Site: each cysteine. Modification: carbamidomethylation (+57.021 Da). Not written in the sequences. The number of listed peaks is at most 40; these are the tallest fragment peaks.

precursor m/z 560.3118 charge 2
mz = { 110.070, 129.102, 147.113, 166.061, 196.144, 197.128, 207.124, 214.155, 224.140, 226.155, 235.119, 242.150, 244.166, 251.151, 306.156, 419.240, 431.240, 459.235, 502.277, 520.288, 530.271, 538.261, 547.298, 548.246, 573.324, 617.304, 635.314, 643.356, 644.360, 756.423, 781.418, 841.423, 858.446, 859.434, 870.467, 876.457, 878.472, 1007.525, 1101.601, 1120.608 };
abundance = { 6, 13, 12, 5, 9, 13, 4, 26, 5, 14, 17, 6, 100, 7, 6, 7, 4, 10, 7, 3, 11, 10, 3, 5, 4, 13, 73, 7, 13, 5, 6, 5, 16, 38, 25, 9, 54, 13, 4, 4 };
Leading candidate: QLPHALTDPK
Probability correct: 0.99
Modifications: none
Formula: C50H82N14O15
Calculated monoisotopic mass: 1118.6084 Da
Precursor mass error: +0.6 ppm
Bond coverage: 6 of 9
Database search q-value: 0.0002
Specificity: one end was not made by the enzyme
Order not fixed by the main ion series: Q1-L2, L6-D8
Interpreted peaks: {"y2": 244.166, "internal PHALTD": 635.314, "y8": 878.472, "b8-NH3": 859.434, "a2": 214.155, "internal PH": 235.119, "b8-H2O": 858.446, "y2-H2O": 226.155, "y6": 644.360, "y1-H2O": 129.102, "y1": 147.113, "b5-NH3": 530.271, "b4-NH3": 459.235, "b8": 876.457, "internal LPHA": 419.240, "b6-NH3": 643.356, "y7": 781.418, "internal PHA": 306.156, "b2": 242.150, "imm. H": 110.070, "b2-H2O": 224.140, "y5": 573.324, "internal PH-CO": 207.124, "internal PHALT": 520.288, "b5": 547.298}

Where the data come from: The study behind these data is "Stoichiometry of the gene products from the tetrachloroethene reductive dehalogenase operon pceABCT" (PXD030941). Cell-free extracts and soluble and membrane fractions from cultures grown on H2 with tetrachloroethene were analysed by discovery shotgun proteomics. These runs guided peptide selection for a targeted, heavy-peptide quantification. Proteolysis: trypsin. The spectra were recorded on Orbitrap Exploris 480.